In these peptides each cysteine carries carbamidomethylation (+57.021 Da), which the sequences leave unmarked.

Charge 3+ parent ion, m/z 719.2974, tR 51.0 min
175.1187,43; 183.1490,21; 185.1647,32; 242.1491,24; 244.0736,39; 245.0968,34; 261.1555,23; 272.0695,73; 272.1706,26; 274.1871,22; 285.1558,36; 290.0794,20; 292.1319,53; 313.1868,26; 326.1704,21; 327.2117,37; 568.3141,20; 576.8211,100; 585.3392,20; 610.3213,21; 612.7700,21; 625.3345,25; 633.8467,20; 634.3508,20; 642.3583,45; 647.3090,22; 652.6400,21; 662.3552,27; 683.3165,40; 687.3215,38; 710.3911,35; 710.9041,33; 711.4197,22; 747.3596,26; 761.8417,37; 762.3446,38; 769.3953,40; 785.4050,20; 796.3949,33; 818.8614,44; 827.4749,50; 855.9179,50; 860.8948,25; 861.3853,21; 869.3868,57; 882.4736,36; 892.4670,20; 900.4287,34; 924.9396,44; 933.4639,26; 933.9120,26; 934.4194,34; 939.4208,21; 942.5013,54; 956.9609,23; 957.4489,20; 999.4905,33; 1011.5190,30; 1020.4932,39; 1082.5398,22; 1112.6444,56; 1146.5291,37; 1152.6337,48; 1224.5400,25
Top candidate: ECETNNDCLSHLACTGFK
Chance of being right: 0.99
Elemental formula: C86H134N26O33S3
Calculated monoisotopic mass: 2154.8769 Da
Precursor error: -3.0 ppm
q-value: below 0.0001
Source protein: Dumpy (A0A7M7QVF9)
Precursor neutral mass: 2154.870 Da
Fragment matches: 272.0695 b_2-18; 290.0794 b_2; 647.3090 y_11^2; 683.3165 y_6; 761.8417 y_13^2; 762.3446 y_13^2 13C; 796.3949 y_7; 818.8614 y_14^2; 869.3868 y_15^2; 933.4639 y_8; 933.9120 y_16^2; 934.4194 y_16^2 13C; 1020.4932 y_9

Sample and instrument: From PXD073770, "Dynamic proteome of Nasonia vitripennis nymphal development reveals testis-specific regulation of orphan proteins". organism=Nasonia vitripennis. Cleavage enzyme: trypsin. Spectrometer: Q Exactive HF.